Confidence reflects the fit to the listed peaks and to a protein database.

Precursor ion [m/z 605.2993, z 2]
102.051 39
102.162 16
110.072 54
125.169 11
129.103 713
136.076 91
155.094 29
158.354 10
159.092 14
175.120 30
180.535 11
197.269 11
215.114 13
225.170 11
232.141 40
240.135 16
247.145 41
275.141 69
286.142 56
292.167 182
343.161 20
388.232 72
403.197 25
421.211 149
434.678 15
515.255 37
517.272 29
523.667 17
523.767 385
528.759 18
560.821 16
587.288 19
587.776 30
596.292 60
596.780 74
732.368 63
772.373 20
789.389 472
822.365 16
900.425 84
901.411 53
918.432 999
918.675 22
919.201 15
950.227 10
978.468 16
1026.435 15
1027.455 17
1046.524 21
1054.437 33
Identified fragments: y1 at 175.120, y2 at 232.141, y4 at 388.232, y5 at 517.272, y7 at 732.368, y8 at 789.389, y9 at 918.432, y10 at 1046.524, y10++ at 523.767, b2 at 292.167, b3 at 421.211, b7 at 822.365, y2-NH3 at 215.114, y6-NH3 at 587.288, y9-H2O at 900.425, y9-NH3 at 901.411, y10-NH3++ at 515.255, b2-NH3 at 275.141, b3-H2O at 403.197, parent-H2O++ at 596.292, parent-NH3++ at 596.780, int(EGV) at 286.142, int(EGVG) at 343.161, Imm-Y at 136.076
Proposed peptide: YKEGQSEGVGR
Confidence: 99%
Mods: none; Monoisotopic mass: 1208.5786 Da; Explained intensity: 71%; Bonds covered: 8 of 10; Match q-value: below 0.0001; From protein: Superfamily II DNA or RNA helicase, SNF2 family (SAMN02745219_02392, A0A1M6IPZ6); Observed mass: 1208.584 Da; Order taken from the database: Q5-S6, G8-V9

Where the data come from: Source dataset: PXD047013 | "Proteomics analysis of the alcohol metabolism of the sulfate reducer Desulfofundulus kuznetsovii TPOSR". Source species: Desulfofundulus sp. TPOSR. The sample: strain: TPOSR (DSM 110707); genome: GCF_011393055.1; material: cells; treatment: lactate (20 mM) as electron donor; time: mid-exponential phase. Digestion enzyme: trypsin. Measured on Orbitrap Exploris 480 (HCD).